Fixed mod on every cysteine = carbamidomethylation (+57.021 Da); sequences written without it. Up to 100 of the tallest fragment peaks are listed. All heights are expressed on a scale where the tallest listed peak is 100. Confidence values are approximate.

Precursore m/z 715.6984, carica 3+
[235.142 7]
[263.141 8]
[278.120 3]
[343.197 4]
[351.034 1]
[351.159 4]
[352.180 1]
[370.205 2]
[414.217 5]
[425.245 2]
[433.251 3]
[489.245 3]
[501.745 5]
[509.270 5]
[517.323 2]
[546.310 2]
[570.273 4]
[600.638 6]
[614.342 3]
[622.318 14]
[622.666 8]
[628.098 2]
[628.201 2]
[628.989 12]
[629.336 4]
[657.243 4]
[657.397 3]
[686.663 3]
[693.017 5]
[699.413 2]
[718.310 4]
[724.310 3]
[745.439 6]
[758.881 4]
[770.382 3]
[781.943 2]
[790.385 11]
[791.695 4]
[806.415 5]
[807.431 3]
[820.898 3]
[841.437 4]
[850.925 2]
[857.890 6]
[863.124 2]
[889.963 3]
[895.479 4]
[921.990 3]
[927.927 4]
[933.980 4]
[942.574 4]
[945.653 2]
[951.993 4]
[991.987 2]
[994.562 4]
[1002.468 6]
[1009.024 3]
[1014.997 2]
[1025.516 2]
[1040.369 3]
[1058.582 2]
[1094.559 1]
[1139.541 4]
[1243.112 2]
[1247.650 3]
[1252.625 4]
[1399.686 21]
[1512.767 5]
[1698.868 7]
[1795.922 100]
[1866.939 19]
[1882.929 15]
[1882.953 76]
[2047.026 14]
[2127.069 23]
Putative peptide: VYSPSVLFLHPDMGIGGAER
Estimated confidence: 99%
Modified residues: none
Calculated mass: 2144.0725 Da
Source protein: Alpha-1,3/1,6-mannosyltransferase ALG2 (Alg2, Q9DBE8)
Protein's organism: Mus musculus
Assigned peaks: 1795.922: y17; 1882.953: y18; 1399.686: y13; 790.385: y8; 263.141: b2; 1698.868: y16; 235.142: a2; 1002.468: y10; 1512.767: y14; 414.217: y4-H2O; 806.415: y15++; 501.745: y10++; 1252.625: y12; 570.273: y11++; 841.437: y16-NH3++; 1139.541: y11; 657.397: internal PSVLFL; 889.963: y17-NH3++; 489.245: y5; 1014.997: y19-NH3++

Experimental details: Organism of origin: Mus musculus. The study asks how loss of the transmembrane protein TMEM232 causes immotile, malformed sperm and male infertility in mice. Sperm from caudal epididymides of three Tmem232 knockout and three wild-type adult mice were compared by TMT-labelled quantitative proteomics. Recorded for this sample: material: sperm from caudal epididymis; time: 8 weeks old; multiplexed genotypes: Tmem232 knockout and wild type. Digestion was done with trypsin. Spectra were acquired on timsTOF Pro. Where isotope peaks gave a fragment's charge, it was converted to its singly charged m/z.